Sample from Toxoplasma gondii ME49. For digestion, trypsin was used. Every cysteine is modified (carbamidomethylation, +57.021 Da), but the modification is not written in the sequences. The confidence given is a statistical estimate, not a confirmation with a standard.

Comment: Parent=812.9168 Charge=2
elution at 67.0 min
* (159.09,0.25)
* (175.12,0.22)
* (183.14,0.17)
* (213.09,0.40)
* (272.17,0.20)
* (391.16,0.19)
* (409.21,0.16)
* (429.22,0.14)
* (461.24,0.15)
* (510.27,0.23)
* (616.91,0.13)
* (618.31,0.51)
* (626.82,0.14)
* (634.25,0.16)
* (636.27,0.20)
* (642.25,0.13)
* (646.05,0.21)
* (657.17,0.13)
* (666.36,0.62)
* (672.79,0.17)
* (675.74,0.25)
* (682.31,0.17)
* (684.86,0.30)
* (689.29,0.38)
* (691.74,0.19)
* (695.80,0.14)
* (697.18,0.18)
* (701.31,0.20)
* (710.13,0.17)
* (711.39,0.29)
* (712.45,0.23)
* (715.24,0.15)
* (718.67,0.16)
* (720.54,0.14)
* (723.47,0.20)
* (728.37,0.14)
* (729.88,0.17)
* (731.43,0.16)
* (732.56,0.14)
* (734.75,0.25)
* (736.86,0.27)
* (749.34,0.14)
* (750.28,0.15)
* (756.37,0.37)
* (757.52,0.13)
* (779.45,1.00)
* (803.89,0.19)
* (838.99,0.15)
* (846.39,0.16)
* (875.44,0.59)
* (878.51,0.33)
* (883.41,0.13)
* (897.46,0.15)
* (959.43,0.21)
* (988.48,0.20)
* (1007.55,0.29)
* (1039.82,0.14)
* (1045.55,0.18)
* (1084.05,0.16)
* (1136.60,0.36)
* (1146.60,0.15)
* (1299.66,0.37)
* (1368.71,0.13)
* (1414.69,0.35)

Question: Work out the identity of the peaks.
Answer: 175.12 y1+ +R, 510.27 y4+ +TYA, 666.36 y6+ +GV, 779.45 y7+ +L, 878.51 y8+ +V, 1007.55 y9+ +E, 1136.60 y10+ +E, 1299.66 y11+ +Y, 1414.69 y12+ +D, 756.37 y13++ +P, 846.39 b7+

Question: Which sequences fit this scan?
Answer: LPDYEEVLGVTYAR
Reliability: 0.99

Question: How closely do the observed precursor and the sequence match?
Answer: Calculated m/z: 812.9145; error: +2.8 ppm.

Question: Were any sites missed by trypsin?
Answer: It has none.

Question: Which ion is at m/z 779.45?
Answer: The m/z 779.45 peak is y7+, meaning the last 7 residues (LGVTYAR), charge 1+.

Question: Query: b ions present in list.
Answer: b7.